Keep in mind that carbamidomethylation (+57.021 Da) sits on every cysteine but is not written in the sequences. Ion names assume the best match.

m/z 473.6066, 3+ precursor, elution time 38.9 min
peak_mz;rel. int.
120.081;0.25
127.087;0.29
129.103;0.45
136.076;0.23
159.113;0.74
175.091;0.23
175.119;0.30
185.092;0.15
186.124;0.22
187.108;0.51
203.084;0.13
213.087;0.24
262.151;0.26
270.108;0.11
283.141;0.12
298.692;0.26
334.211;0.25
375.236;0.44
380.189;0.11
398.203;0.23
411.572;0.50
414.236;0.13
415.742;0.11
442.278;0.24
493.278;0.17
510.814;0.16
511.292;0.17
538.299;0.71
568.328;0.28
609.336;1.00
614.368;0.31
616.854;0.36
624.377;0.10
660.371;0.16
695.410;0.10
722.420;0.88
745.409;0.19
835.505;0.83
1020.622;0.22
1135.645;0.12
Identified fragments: 175.12 (y1 +R), 262.15 (y2 +S), 375.24 (y3 +I), 538.30 (y4 +Y), 609.34 (y5 +A), 722.42 (y6 +L), 835.51 (y7 +L), 1020.62 (y9 +GK), 510.81 (y9++), 1135.65 (y10 +D), 568.33 (y10++), 616.85 (y11++ +P), 411.57 (y11+++), 660.37 (y12++ +S), 187.11 (b2 +VS), 159.11 (a2), 185.09 (internal SP), 186.12 (internal GK), 213.09 (internal PD), 270.11 (internal PDG), 398.20 (internal PDGK), 414.24 (internal DGKL), 624.38 (internal PDGKLL), 136.08 (Y immonium)
Putative peptide: VSPDGKLLAYISR, probability 0.99
PTMs: none | Formula: C64H107N17O19 | Precursor error: +3.6 ppm | Matched intensity: 72% | Bonds covered: 11 of 12 | Observed mass: 1417.798 Da

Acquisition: Organism(s): Burkholderia sp. H5.7(2011). Cell pellets lysed in SDS buffer with freeze-thaw and bead beating; SDS-PAGE lanes cut into four sections, in-gel trypsin digestion; nanoLC C18 60 min gradient, Q Exactive HF data-dependent MS/MS; three technical replicates. Sample details: strain: SRS-46; genome: SAMN08567954; material: cells; treatment: untreated (no uranium); dose: 0 µM uranium; time: 1 day; medium: 4 M medium with 0.04% yeast extract. Proteins were cut into peptides with trypsin.